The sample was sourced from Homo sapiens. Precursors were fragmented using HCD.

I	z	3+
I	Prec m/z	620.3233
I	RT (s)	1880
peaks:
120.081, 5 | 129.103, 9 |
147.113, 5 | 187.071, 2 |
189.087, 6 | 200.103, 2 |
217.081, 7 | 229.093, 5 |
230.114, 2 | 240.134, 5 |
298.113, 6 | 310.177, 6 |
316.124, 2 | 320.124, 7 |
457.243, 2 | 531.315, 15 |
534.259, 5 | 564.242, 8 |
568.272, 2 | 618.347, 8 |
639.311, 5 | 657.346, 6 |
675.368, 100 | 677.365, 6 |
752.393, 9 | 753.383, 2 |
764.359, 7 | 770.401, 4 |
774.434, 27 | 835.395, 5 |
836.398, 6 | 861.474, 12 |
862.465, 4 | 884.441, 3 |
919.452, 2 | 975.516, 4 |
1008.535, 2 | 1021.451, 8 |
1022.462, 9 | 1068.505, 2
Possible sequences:
1. QKAQ[Deamidated]EAINNSVGSPSSIK, probability 0.55
2. Q[Deamidated]KAQEAINNSVGSPSSIK, probability 0.40
These differ only in where the modification sits.
Species: Homo sapiens | Measured neutral mass: 1857.948 Da
Ion assignments (best match): 120.081 is b2-H2O 2+ | 129.103 is y1-H2O | 147.113 is y1 | 229.093 is NN internal | 240.134 is b2-NH3 | 298.113 is NNS-H2O internal | 316.124 is NNS internal | 457.243 is b4 | 531.315 is y5 | 534.259 is b10-H2O 2+ | 568.272 is b5-H2O | 618.347 is y6 | 639.311 is b6-H2O | 657.346 is y7-H2O | 675.368 is y7 | 752.393 is b7-H2O | 753.383 is b7-NH3 | 770.401 is b7 | 774.434 is y8 | 861.474 is y9 | 884.441 is b8 | 975.516 is y10 | 1068.505 is b10-NH3